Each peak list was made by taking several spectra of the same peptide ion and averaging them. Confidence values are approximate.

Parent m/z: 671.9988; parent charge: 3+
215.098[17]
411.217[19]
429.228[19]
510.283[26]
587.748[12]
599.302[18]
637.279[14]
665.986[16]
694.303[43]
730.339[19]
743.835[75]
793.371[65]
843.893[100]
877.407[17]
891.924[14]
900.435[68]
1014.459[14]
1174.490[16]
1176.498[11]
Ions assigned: 843.893 -> y14++ | 743.835 -> y12++ | 900.435 -> y15++ | 793.371 -> y13++ | 694.303 -> y11++ | 510.283 -> b5-H2O | 411.217 -> b4-H2O | 429.228 -> b4 | 730.339 -> y6 | 599.302 -> y5 | 877.407 -> y7 | 215.098 -> b2 | 665.986 -> precursor-H2O+++ | 1174.490 -> y9 | 637.279 -> y10++ | 1014.459 -> y8 | 891.924 -> y15-NH3++ | 587.748 -> y9++
First choice: DVLTVVNVC[+57.0215]HFMGVMHR
Est. probability: 0.99
Calculated mass: 2012.9747 Da
Matched intensity: 98%
Bond coverage: 11 of 16

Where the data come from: Sample origin: Zea mays. Note that fragmentation was by CID.